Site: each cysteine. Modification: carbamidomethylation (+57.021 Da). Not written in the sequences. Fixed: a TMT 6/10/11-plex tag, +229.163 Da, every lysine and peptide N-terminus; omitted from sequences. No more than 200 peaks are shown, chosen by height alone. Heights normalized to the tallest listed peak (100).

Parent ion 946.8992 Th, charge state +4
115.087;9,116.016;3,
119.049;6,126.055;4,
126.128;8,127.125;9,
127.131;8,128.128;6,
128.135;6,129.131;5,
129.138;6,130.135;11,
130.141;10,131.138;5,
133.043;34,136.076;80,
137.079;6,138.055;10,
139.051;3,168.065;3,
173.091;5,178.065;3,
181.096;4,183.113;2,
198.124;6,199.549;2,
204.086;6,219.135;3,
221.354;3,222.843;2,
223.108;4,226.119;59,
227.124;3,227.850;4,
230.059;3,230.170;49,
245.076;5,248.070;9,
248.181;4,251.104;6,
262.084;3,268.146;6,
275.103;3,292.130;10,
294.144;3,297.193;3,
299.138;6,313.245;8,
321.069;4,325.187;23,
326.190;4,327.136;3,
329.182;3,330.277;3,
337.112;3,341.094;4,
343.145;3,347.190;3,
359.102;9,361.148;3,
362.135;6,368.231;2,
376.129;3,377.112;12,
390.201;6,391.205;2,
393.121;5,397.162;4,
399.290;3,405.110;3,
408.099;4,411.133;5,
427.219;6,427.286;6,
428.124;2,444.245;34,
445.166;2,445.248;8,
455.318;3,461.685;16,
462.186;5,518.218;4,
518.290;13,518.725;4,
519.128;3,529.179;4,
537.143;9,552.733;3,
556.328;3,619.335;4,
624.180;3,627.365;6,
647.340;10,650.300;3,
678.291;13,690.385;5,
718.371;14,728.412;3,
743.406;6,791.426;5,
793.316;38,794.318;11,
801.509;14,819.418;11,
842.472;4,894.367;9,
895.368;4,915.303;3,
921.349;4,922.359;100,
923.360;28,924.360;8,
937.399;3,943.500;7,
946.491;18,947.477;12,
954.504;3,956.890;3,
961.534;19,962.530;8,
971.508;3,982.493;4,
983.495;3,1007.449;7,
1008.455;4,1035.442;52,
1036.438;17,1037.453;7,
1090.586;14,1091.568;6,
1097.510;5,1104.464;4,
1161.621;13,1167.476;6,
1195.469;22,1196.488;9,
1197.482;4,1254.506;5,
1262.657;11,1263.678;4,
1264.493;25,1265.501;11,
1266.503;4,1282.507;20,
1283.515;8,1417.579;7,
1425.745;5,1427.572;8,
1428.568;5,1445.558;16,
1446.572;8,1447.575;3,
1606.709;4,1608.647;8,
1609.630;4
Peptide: CQCDELCSYYQSCCTDYTAECKPQVT (firm, 99%)
Modified residues: only the fixed ones; Elemental formula: C149[13C]8H240N38[15N]2O56S6; Monoisotopic mass: 3783.5695 Da; Explained intensity: 76%; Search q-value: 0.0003; Protein match: Vitronectin (VTN, P04004); Neutral mass: 3783.568 Da; Peptide ends: one end was not made by the enzyme; Order not fixed by the main ion series: Q2-C3, Q11-D16, V25-T26
Ion assignments: reporter ion (126.128) | reporter ion (127.125) | reporter ion (127.131) | reporter ion (128.128) | reporter ion (128.135) | reporter ion (129.131) | reporter ion (129.138) | reporter ion (130.135) | reporter ion (130.141) | reporter ion (131.138) | Imm-C(cam) (133.043) | Imm-Y (136.076) | Imm-Y M+1 (137.079) | TA internal (173.091) | PQ-CO internal (198.124) | y2 (219.135) | SY-CO internal (223.108) | PQ internal (226.119) | PQ internal M+1 (227.124) | CS-H2O internal (230.059) | intact tag (230.170) | DE internal (245.076) | CS internal (248.070) | SY internal (251.104) | CT internal (262.084) | YQ internal (292.130) | YY-CO internal (299.138) | CC internal (321.069) | PQV internal (325.187) | PQV internal M+1 (326.190) | YY internal (327.136) | y3-H2O (329.182) | y3 (347.190) | CTD-H2O internal (359.102) | QSC internal (376.129) | CTD internal (377.112) | b1 (390.201) | b1 M+1 (391.205) | CSY-H2O internal (393.121) | CDE internal (405.110) | SCC internal (408.099) | CSY internal (411.133) | y4-NH3 (427.219) | y4 (444.245) | y4 M+1 (445.248) | KP internal (455.318) | CCTD internal (537.143) | ECK internal (647.340) | a3 (650.300) | b3 (678.291) | AECK internal (718.371) | CKPQ internal (743.406) | b4 (793.316) | b4 M+1 (794.318) | y5 (801.509) | a5 (894.367) | a5 M+1 (895.368) | b5 (922.359) | b5 M+1 (923.360) | b5 M+2 (924.360) | y6 (961.534) | y6 M+1 (962.530) | a6 (1007.449) | a6 M+1 (1008.455) | b6 (1035.442) | b6 M+1 (1036.438) | y7 (1090.586) | y8 (1161.621) | a7 (1167.476) | b7 (1195.469) | a8 (1254.506) | y9 (1262.657) | b8-H2O (1264.493) | b8-H2O M+1 (1265.501) | b8-H2O M+2 (1266.503) | b8 (1282.507) | b8 M+1 (1283.515) | a9 (1417.579) | y10 (1425.745) | b9-H2O (1427.572) | b9-H2O M+1 (1428.568) | b9 (1445.558) | b9 M+1 (1446.572) | b9 M+2 (1447.575) | b10 (1608.647)

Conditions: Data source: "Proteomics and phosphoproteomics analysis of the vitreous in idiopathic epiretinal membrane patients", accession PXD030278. The sample originates from Homo sapiens. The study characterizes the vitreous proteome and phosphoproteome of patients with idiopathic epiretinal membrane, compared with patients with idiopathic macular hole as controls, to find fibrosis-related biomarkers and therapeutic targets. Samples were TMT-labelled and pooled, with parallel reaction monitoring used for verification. Proteolytic enzyme: trypsin. Spectra were recorded on Orbitrap Exploris 480 using HCD fragmentation.